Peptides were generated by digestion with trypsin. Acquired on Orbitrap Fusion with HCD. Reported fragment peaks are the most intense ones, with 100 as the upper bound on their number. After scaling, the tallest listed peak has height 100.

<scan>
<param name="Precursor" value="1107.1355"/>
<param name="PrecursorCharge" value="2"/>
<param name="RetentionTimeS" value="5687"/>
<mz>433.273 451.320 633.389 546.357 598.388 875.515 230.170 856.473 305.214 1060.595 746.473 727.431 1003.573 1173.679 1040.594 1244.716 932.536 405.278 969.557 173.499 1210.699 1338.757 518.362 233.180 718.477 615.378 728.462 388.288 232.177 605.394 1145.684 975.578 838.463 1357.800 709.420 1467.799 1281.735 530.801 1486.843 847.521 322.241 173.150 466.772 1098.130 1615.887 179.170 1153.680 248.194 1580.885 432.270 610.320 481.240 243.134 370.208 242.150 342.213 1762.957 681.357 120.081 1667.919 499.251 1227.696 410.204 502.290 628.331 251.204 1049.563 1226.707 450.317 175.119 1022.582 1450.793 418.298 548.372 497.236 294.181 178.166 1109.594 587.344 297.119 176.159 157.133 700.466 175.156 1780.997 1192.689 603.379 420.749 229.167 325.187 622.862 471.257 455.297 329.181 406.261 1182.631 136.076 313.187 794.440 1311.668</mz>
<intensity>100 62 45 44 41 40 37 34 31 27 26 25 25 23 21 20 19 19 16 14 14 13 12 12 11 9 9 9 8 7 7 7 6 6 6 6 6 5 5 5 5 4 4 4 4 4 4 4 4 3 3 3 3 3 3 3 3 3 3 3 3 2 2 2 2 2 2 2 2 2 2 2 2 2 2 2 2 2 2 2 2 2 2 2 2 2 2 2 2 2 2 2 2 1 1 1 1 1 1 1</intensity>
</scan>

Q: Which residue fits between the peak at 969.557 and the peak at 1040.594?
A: The residue mass of alanine (A) is 71.037, which matches the gap of 71.037.

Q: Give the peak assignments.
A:
ion	m/z
y1	451.320
y2	598.388
y3	727.431
y4	856.473
y5	969.557
y6	1040.594
y7	1153.680
y8	1210.699
y9	1281.735
y10	1338.757
y11	1467.799
y12	1580.885
y13	1667.919
y14	1780.997
b1	433.273
b2	546.357
b3	633.389
b4	746.473
b5	875.515
b6	932.536
b7	1003.573
b8	1060.595
b9	1173.679
b10	1244.716
b11	1357.800
b12	1486.843
b13	1615.887
b14	1762.957
y3-H2O	709.420
y4-H2O	838.463
y6-H2O	1022.582
y8-H2O	1192.689
b3-H2O	615.378
b4-H2O	728.462
b10-H2O	1226.707
b10-NH3	1227.696
a1	405.278
a2	518.362
a3	605.394
a4	718.477
a5	847.521
a7	975.578
a9	1145.684
parent-H2O++	1098.130
int(AGL)	242.150
int(LE)	243.134
int(AGLA)	313.187
imm. F	120.081
tag ion	305.214

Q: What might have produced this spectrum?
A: (tmtpro)-QLSLEGAGLAIEEFK(tmtpro)
Confidence: 99%